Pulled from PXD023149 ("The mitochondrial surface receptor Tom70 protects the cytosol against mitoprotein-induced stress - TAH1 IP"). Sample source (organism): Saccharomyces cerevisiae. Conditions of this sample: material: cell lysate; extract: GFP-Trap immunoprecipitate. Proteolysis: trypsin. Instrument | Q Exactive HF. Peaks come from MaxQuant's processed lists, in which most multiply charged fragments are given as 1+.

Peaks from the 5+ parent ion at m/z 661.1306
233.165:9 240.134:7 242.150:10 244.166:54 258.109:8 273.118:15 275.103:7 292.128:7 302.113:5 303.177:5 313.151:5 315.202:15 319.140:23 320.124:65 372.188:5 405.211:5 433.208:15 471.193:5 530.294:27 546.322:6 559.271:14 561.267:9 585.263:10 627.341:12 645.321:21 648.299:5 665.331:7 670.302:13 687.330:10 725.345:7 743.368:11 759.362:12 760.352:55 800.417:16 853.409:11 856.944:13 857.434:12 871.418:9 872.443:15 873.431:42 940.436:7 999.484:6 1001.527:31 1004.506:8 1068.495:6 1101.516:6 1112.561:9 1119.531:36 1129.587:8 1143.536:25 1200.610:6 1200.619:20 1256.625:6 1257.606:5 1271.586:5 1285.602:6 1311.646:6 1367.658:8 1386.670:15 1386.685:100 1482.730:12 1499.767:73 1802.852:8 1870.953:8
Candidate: N[Deamidated]GFIQSLKDDPSQSANVLGEAQKLN[Deamidated]DSQAPK
Certainty: 0.95
Lower-ranked matches: -
Modified residues: deamidation on N1 and deamidation on N25; Formula: C140H225N39O53; Precursor mass error: +1.7 ppm; Explained intensity: 74%; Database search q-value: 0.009; Taxon: Staphylococcus aureus; Observed mass: 3300.617 Da; Residues whose order the peaks leave open: N1-F3, L7-D9, P11-Q13, S14-A15, N16-V17, S27-Q28, P30-K31
Peak assignments:
233.165 9 n/a
240.134 7 n/a
242.150 10 internal-IQ
244.166 54 y_2
258.109 8 internal-GEA
273.118 15 internal-SAN
275.103 7 n/a
292.128 7 a_3
302.113 5 b_3-18
303.177 5 n/a
313.151 5 internal-PSQ
315.202 15 y_3
319.140 23 n/a
320.124 65 b_3
372.188 5 internal-SANV
405.211 5 a_4
433.208 15 b_4
471.193 5 n/a
530.294 27 y_5
546.322 6 n/a
559.271 14 n/a
561.267 9 b_5
585.263 10 internal-PSQSAN
627.341 12 n/a
645.321 21 y_6
648.299 5 b_6
665.331 7 y_12(2+)
670.302 13 n/a
687.330 10 n/a
725.345 7 n/a
743.368 11 b_7-18
759.362 12 n/a
760.352 55 y_7
800.417 16 n/a
853.409 11 n/a
856.944 13 y_16(2+)
857.434 12 n/a
871.418 9 n/a
872.443 15 b_8-17
873.431 42 y_8
940.436 7 n/a
999.484 6 n/a
1001.527 31 y_9
1004.506 8 b_9
1068.495 6 n/a
1101.516 6 b_10-18
1112.561 9 y_10-17
1119.531 36 b_10
1129.587 8 y_10
1143.536 25 n/a
1200.610 6 n/a
1200.619 20 y_11
1256.625 6 n/a
1257.606 5 n/a
1271.586 5 n/a
1285.602 6 b_12-18
1311.646 6 y_12-18
1367.658 8 n/a
1386.670 15 b_26(2+)
1386.685 100 y_13
1482.730 12 n/a
1499.767 73 y_14
1802.852 8 b_17
1870.953 8 y_18